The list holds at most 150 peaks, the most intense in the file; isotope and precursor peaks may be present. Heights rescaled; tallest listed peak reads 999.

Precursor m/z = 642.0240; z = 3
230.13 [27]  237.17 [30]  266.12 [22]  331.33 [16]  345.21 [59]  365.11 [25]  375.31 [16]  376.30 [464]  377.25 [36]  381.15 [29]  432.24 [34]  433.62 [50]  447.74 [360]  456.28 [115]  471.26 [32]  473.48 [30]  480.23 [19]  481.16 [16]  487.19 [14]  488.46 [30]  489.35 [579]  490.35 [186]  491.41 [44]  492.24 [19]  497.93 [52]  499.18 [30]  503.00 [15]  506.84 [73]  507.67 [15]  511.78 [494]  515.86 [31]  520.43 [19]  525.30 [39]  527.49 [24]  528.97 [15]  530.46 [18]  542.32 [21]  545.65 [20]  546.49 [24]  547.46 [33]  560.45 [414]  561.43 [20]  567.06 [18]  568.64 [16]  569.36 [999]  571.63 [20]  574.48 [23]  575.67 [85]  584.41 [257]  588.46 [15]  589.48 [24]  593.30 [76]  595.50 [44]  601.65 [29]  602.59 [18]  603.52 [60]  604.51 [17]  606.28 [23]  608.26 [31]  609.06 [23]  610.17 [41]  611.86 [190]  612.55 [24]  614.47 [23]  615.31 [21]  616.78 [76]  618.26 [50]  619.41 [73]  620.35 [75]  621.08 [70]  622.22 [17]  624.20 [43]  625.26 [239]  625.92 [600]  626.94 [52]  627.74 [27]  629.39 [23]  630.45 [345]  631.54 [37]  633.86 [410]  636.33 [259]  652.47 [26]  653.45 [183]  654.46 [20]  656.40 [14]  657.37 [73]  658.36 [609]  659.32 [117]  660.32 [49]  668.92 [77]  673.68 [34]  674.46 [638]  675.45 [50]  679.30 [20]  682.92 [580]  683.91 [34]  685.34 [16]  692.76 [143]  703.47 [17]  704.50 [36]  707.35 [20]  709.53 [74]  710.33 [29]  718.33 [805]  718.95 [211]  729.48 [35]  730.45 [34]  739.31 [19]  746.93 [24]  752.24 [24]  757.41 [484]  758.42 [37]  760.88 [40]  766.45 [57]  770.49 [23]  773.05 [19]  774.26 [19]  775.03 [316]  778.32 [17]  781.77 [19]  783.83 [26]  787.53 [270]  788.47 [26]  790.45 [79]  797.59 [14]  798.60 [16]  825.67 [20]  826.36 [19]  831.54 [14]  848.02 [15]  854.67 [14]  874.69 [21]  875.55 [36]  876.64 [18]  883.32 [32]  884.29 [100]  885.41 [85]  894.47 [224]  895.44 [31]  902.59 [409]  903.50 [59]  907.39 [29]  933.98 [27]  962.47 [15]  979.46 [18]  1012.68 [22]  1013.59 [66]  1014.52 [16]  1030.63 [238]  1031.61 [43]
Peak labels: y1 +K[+229.1629] (376.30), y2 +L (489.35), y3 +A (560.45), y4 +N (674.46), y5 +L (787.53), y6 +D (902.59), y7 +Q (1030.63), y8 2+ +H (584.41), y9 2+ +V (633.86), b1 +[+229.1629]-D (345.21), b2 +S (432.24), b4 +PE (658.36), b5 +V (757.41), b6 +H (894.47), b6 2+ (447.74), b7 2+ +Q (511.78), b8 2+ +D (569.36), b9 2+ +L (625.92), b10 2+ +N (682.92), b11 2+ +A (718.33), b12 2+ +L (775.03), precursor-H2O 3+ (636.33), y1 isotope (377.25), y2 isotope (490.35), y3 isotope (561.43), b4 isotope (659.32), y4 isotope (675.45), b5 isotope (758.42), y5 isotope (788.47), b6 isotope (895.44), y6 isotope (903.50), y7 isotope (1031.61)
Ranked matches:
1) [+229.1629]-DSPEVHQDLNALK[+229.1629] (confidence 99%)
PTMs: a TMT 6/10/11-plex tag on the N-terminus and a TMT 6/10/11-plex tag on K13 | Elemental formula: C78[13C]8H140N20[15N]2O27 | Intensity explained: 67% | Bond coverage: 11 of 12 | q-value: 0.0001 | Source protein: Mediator of RNA polymerase II transcription subunit 9 (MED9, Q9NWA0) | Neutral mass: 1923.050 Da

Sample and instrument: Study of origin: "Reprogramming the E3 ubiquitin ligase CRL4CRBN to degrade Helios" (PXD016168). Sample: Homo sapiens. Experimental condition: run type: fraction series; strain: Jurkat; material: cells; health: T-cell acute lymphoblastic leukemia cell line; time: 4 hours; tmt channels: vehicle (DMSO) x3, ALV1 1 µM, ALV2 1 µM; fraction: 3. Digestion enzyme: trypsin. Instrument = Orbitrap Fusion Lumos; fragmentation = CID. Fragment masses are of low resolution, good to about 0.5 m/z.